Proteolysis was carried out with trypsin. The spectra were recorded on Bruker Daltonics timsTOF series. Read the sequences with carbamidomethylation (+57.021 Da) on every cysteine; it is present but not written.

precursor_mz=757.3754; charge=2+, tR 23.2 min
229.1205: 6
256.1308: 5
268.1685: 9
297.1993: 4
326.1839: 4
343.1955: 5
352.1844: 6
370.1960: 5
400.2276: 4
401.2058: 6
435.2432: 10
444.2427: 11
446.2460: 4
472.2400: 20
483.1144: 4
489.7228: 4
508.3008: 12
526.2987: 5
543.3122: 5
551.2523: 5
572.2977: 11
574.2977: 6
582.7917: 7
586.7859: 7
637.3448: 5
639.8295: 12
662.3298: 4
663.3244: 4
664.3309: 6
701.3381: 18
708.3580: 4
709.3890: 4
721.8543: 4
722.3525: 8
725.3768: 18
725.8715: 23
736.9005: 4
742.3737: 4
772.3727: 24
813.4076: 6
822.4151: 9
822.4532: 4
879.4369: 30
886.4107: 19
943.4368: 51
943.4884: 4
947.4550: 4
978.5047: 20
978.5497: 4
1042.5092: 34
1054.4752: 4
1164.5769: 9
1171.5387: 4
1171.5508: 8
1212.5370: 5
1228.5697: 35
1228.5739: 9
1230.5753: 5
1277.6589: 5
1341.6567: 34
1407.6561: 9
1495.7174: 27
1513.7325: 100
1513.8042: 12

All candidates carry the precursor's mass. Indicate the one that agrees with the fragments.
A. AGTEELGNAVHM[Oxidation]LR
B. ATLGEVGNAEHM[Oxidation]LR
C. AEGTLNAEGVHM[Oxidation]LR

B - ATLGEVGNAEHM[Oxidation]LR.

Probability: 0.99
Peak assignments: 435.2432: y3, 572.2977: y4, 701.3381: y5, 772.3727: y6, 886.4107: y7, 943.4368: y8, 1042.5092: y9, 1171.5508: y10, 1228.5739: y11, 1341.6567: y12, 721.8543: y13++, 343.1955: b4, 472.2400: b5, 742.3737: b8, 813.4076: b9, 508.3008: y4-CH4SO, 637.3448: y5-CH4SO, 822.4151: y7-CH4SO, 879.4369: y8-CH4SO, 978.5047: y9-CH4SO, 1164.5769: y11-CH4SO, 1277.6589: y12-CH4SO, 662.3298: y12-H2O++, 268.1685: b3-H2O, 444.2427: a5, 725.3768: precursor-CH4SO++, 1513.7325: precursor, 401.2058: int TLGE